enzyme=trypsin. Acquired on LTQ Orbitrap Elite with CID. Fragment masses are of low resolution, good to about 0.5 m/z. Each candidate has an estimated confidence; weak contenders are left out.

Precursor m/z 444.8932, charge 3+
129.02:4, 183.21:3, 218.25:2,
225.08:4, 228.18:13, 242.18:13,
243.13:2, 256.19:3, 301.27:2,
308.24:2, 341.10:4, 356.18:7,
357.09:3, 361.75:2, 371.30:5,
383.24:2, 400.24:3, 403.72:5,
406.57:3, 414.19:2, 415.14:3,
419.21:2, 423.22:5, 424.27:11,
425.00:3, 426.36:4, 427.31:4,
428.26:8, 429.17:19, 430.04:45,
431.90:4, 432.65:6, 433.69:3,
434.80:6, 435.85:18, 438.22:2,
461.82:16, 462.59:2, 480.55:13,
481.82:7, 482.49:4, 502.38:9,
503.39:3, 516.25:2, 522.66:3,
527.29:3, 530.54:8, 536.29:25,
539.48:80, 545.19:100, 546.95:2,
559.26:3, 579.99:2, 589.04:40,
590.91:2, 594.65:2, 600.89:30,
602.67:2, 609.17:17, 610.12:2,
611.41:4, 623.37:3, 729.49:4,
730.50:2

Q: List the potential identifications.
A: (cam)-VVDDHVEVHAR
Certainty: fairly confident, 85%
Alternatives: none

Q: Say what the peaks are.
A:
539.48,y(9)++
589.04,y(10)++
228.18,a(2)+ or y(2)-H2O+
424.27,y(7)++
371.30,b(3)+
611.41,y(5)+
256.19,b(2)+
623.37,b(5)+
383.24,y(3)+

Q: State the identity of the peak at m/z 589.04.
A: Peak m/z 589.04 -> y(10)++: the last 10 residues (VDDHVEVHAR), charge 2+.

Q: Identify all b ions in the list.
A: b2, b3 and b5.

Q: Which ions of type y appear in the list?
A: y3, y5, y7, y9 and y10.

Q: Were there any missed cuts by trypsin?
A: No.